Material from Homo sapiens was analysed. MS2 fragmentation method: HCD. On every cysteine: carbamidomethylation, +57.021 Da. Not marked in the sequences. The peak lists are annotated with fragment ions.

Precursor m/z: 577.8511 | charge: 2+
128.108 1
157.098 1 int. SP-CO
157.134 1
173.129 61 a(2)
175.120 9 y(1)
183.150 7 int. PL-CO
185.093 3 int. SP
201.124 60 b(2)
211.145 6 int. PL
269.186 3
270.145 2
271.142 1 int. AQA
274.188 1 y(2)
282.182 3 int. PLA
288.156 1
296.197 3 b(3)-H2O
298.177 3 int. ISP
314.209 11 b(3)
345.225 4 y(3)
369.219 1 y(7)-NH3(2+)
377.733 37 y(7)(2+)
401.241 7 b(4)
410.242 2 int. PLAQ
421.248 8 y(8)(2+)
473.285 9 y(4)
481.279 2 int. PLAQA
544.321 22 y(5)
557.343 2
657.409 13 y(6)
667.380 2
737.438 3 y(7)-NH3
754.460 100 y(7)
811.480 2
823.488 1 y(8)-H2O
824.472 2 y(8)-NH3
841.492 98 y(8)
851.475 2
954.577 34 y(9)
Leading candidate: SLISPLAQAVR (0.99)
PTMs: none | Chemical formula: C51H91N15O15 | Bonds covered: 9 of 10 | Order taken from the database: S1-L2